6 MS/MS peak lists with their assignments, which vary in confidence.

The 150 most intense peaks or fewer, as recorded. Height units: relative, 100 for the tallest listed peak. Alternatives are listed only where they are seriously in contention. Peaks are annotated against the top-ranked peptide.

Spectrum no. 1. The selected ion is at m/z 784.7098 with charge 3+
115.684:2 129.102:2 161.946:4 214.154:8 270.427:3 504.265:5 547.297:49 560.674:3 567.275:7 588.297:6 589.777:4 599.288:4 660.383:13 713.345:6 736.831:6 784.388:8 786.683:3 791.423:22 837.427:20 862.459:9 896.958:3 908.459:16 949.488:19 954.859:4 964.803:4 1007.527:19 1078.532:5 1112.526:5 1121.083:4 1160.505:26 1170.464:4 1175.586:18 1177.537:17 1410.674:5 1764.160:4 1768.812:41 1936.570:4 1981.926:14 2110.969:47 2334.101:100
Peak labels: 547.297 y5, 660.383 y6, 791.423 y7, 862.459 y8, 949.488 y9, 1078.532 y10, 1175.586 y11, 588.297 y11²⁺, 713.345 y13²⁺, 1768.812 y16, 1981.926 y18, 2110.969 y19, 1112.526 y20²⁺, 1177.537 b10, 567.275 b5-NH3, 1160.505 b10-NH3, 214.154 a2
Candidate peptides: {"QLENVLDDLDPESAMLPAGFR plus a sodium ion in place of a proton (+21.982 Da), site not determined": 0.90}
Protein's organism: Homo sapiens
Measured neutral mass: 2351.108 Da

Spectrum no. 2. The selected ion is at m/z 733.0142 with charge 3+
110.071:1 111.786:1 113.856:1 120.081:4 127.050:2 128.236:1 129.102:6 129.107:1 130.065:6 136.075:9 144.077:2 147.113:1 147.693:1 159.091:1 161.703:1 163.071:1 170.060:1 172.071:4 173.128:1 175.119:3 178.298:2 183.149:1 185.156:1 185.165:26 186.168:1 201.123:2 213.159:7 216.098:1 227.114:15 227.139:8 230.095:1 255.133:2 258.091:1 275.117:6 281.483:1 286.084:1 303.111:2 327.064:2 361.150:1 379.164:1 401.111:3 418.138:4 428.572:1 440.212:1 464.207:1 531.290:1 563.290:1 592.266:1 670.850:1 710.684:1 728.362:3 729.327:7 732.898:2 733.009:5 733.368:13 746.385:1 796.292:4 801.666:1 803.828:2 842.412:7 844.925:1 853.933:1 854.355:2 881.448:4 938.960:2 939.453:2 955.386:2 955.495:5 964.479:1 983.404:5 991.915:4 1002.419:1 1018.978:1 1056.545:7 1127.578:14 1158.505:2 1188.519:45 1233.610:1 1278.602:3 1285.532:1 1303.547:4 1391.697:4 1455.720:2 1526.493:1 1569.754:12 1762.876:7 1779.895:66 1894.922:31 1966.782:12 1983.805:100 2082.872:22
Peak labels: 175.119 y1, 464.207 y4, 592.266 y5, 729.327 y6, 842.412 y7, 955.495 y8, 1056.545 y9, 1127.578 y10, 670.850 y12²⁺, 1455.720 y13, 728.362 y13²⁺, 1569.754 y14, 1779.895 y16, 1894.922 y17, 172.071 b1, 303.111 b2, 418.138 b3, 1762.876 y16-NH3, 881.448 y16-H2O²⁺, 938.960 y17-H2O²⁺, 286.084 b2-NH3, 401.111 b3-NH3, 144.077 a1, 275.117 a2, 733.009 precursor³⁺, 440.212 internal DPLN, 110.071 immonium H, 939.453 y17-H2O²⁺+i
Candidate peptides: {"[+57.0215]-NMDPLNDNVATLLHQSSDR": 0.80, "NM[+57.0215]DPLNDNVATLLHQSSDR": 0.10}
The fragments leave the site open.
Protein's organism: Homo sapiens
Measured neutral mass: 2196.021 Da

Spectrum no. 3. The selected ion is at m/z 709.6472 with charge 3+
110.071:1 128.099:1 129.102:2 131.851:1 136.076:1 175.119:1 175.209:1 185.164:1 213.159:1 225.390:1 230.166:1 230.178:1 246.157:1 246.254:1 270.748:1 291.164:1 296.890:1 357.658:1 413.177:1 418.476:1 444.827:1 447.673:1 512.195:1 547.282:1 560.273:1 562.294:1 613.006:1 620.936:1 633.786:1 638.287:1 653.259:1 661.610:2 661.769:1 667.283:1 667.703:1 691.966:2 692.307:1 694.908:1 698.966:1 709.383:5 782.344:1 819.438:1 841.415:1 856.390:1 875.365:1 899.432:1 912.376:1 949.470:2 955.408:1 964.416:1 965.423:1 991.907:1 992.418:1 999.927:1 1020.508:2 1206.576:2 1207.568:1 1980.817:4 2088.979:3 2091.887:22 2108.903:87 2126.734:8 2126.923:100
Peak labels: 291.164 y3, 964.416 y17²⁺, 999.927 y18²⁺, 447.673 b7²⁺, 512.195 b8²⁺, 661.769 b11²⁺, 875.365 b15²⁺, 1980.817 b18, 129.102 y1-H2O, 955.408 y17-H2O²⁺, 653.259 b11-NH3²⁺, 2126.923 precursor
Candidate peptides: {"QAQQERDELADEIANSSGK, carrying a calcium ion in place of two protons (+37.947 Da) at an undetermined site": 0.40}
Measured neutral mass: 2125.920 Da

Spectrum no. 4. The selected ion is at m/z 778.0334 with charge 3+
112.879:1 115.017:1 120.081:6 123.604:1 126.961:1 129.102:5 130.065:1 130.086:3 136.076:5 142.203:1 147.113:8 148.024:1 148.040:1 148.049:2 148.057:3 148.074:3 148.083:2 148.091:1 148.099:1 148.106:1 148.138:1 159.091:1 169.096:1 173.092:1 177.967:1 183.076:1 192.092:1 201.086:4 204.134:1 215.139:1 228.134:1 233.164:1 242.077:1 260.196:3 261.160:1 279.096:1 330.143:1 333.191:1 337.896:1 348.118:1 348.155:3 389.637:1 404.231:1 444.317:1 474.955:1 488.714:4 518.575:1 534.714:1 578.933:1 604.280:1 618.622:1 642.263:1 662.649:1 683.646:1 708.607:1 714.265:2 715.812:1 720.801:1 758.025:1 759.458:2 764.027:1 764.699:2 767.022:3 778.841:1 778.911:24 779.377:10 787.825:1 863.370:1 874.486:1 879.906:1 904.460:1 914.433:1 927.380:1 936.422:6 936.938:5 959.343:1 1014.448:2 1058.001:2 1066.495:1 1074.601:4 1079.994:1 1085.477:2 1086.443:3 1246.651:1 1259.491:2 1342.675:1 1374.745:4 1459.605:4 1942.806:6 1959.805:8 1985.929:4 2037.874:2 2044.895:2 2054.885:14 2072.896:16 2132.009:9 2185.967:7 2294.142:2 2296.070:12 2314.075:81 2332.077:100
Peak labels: 147.113 y1, 260.196 y2, 444.317 y4, 759.458 y7, 874.486 y8, 1074.601 y10, 1246.651 y12, 1374.745 y13, 936.422 y17²⁺, 2132.009 y19, 1066.495 y19²⁺, 201.086 b2, 348.155 b3, 1086.443 b9, 1959.805 b18, 2072.896 b19, 2185.967 b20, 129.102 y1-H2O, 130.086 y1-NH3, 1058.001 y19-NH3²⁺, 183.076 b2-H2O, 330.143 b3-H2O, 534.714 b9-H2O²⁺, 720.801 b13-H2O²⁺, 2054.885 b19-H2O, 173.092 a2, 2044.895 a19, 2332.077 precursor, 120.081 immonium F
Candidate peptides: {"EAFLNTEDKGDSLDSVEALIK + a calcium ion in place of two protons (+37.947 Da) (site open)": 0.90}
Protein's organism: Homo sapiens
Measured neutral mass: 2331.078 Da

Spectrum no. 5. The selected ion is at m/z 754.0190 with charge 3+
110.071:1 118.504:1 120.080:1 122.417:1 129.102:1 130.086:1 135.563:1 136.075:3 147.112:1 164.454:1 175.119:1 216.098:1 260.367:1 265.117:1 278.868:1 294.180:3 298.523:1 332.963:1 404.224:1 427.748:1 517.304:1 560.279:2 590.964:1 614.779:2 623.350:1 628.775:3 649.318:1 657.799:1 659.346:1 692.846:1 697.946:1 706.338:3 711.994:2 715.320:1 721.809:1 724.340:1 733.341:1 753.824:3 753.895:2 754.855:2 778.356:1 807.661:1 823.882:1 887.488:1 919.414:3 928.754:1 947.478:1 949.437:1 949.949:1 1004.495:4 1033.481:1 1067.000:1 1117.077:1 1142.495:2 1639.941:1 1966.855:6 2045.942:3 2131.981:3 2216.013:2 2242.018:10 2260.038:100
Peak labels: 147.112 y1, 294.180 y2, 649.318 y5, 706.338 y6, 947.478 y9, 1004.495 y10, 692.846 y13²⁺, 823.882 y15²⁺, 949.437 y17²⁺, 2131.981 y19, 216.098 b2, 628.775 b10²⁺, 919.414 b17²⁺, 1966.855 b18, 129.102 y1-H2O, 130.086 y1-NH3, 2260.038 precursor, 110.071 immonium H, 120.080 immonium F
Candidate peptides: {"[+57.0215]-ASFNHFDKDHGGALGPEEFK": 0.25}
Measured neutral mass: 2259.035 Da

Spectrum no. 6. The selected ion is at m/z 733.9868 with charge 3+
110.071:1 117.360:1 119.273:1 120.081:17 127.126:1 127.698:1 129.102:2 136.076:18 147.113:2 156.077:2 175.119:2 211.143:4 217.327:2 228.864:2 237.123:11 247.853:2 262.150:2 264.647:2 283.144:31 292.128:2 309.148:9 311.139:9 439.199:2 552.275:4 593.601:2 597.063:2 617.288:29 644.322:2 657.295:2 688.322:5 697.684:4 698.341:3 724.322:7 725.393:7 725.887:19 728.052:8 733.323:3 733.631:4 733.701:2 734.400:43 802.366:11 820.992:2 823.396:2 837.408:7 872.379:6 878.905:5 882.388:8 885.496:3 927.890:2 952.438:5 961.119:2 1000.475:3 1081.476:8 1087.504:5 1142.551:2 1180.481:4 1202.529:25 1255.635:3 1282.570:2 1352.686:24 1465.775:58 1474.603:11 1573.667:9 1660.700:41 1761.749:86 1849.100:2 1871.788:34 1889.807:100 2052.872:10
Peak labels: 175.119 y1, 262.150 y2, 617.288 y5, 309.148 y5²⁺, 688.322 y6, 802.366 y7, 1474.603 y13, 1573.667 y14, 1660.700 y15, 1761.749 y16, 1889.807 y17, 2052.872 y18, 311.139 b2, 439.199 b3, 1180.481 b10, 872.379 y16-H2O²⁺, 1871.788 y17-H2O, 283.144 a2, 292.128 internal YQ, 120.081 immonium F, 136.076 immonium Y
Candidate peptides: {"FYQTSVESTDFANAPEESR with a sodium ion in place of a proton (+21.982 Da); the site is not settled": 0.90}
Protein's organism: Homo sapiens
Measured neutral mass: 2198.939 Da

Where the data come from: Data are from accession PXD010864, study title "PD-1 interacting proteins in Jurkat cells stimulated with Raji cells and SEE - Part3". The biological material was derived from Homo sapiens. Affinity purification-mass spectrometry of Twin-Strep-tagged PD-1 expressed in Jurkat T cells to define the PD-1 interactome after contact with Raji B cells, with or without PD-L1 and the superantigen SEE. Cells were lysed before or 2 and 5 min after contact, with untagged PD-1 Jurkat cells as specificity controls, in three biological replicates. The runs here are peak lists from data-dependent runs used for spectral library building. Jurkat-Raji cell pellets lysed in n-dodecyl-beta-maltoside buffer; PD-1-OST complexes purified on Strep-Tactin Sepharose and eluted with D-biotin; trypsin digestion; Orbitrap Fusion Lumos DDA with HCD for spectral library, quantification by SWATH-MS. The digesting enzyme was trypsin. The spectra were recorded on Orbitrap Fusion Lumos. The software merged each recognised isotope cluster into one peak at charge 1.